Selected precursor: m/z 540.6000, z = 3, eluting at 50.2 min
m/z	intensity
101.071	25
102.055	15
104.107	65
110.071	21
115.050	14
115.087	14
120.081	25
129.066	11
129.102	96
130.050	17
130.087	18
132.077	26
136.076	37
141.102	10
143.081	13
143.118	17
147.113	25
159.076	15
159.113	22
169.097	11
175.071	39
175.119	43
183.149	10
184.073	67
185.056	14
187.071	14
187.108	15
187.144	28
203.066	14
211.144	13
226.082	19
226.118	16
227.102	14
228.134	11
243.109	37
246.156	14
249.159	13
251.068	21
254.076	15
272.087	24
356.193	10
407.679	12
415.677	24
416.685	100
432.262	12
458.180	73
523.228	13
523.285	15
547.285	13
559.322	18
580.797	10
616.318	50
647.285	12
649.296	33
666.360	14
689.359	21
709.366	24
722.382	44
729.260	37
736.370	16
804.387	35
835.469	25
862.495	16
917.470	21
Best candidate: DSSVADKLDAADKER - near certain, 99%
Modifications: none
Calculated mass: 1618.7798 Da
Backbone bonds with an ion: 10 of 14
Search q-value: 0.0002
Protein: Heat shock protein 70 (D9Q98_006487, A0A9D4TKG6)
Location: 558-572
Order not fixed by the main ion series: D1-S2, S3-V4, K13-E14
Annotated peaks: 102.055: E immonium, 175.071: a2, 175.119: y1, 185.056: b2-H2O, 203.066: b2, 272.087: b3-H2O, 432.262: y3, 523.285: y9²⁺, 547.285: y4, 580.797: y10²⁺, 616.318: y11²⁺, 689.359: y6, 709.366: y13²⁺, 804.387: y7, 917.470: y8

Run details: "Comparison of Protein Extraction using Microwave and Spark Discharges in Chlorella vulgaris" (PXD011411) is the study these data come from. Taxon: Chlorella vulgaris. Recorded for this sample: material: whole cells; treatment: spark discharge; extract: pellet; time: directly processed. Enzyme used for proteolysis: trypsin. Setup: Q Exactive, HCD.